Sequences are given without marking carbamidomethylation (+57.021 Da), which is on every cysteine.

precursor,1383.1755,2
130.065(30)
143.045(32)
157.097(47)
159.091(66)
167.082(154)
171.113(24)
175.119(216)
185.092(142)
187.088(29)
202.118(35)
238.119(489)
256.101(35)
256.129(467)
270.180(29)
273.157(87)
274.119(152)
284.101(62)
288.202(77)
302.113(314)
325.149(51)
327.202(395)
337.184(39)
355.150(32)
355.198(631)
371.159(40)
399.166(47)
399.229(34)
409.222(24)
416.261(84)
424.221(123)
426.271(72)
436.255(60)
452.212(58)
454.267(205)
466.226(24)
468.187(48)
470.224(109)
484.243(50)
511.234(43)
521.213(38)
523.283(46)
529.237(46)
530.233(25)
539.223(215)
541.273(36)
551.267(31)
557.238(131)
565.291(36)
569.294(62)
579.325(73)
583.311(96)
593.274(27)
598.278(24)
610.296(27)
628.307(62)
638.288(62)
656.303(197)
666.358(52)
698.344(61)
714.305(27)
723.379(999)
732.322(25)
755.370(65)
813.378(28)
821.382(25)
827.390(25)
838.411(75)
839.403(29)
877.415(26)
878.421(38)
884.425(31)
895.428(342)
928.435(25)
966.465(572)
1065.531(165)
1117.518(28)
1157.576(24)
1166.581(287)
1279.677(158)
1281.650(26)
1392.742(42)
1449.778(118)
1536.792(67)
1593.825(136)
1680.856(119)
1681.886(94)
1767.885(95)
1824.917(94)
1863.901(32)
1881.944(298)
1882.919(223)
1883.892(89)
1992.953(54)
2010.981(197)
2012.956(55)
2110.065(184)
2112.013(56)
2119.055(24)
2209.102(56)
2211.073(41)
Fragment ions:
  175.119 y1
  288.202 y2
  416.261 y3
  579.325 y4
  666.358 y5
  723.379 y6
  838.411 y7
  895.428 y8
  966.465 y9
  1065.531 y10
  1166.581 y11
  1279.677 y12
  1392.742 y13
  1449.778 y14
  1536.792 y15
  1593.825 y16
  1680.856 y17
  1767.885 y18
  1824.917 y19
  1881.944 y20
  2010.981 y21
  2110.065 y22
  2209.102 y23
  302.113 b2
  399.166 b3
  557.238 b5
  656.303 b6
  755.370 b7
  884.425 b8
  399.229 y3-NH3
  821.382 y7-NH3
  877.415 y8-H2O
  1863.901 y20-H2O
  1992.953 y21-H2O
  284.101 b2-H2O
  468.187 b4-H2O
  539.223 b5-H2O
  638.288 b6-H2O
  274.119 a2
  529.237 a5
  628.307 a6
  157.097 int. PS-CO
  167.082 int. PS-H2O
  171.113 int. AV
  185.092 int. PS
  238.119 int. PSA-H2O
  256.129 int. PSA
  270.180 int. AVV
  355.198 int. PSAV
  454.267 int. PSAVV
  583.311 int. PSAVVE
  159.091 immonium W
Peptide: DWPSAVVEGGSSGSGLLTVAGDGSYQLR (99%)
Elemental formula: C119H185N33O43; Calculated mass: 2764.3304 Da; Explained intensity: 76%; Backbone bonds with an ion: 25 of 27; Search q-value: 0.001; Specificity: one end was not made by the enzyme

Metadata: The proteins had been digested by trypsin. Spectra from Q Exactive HF.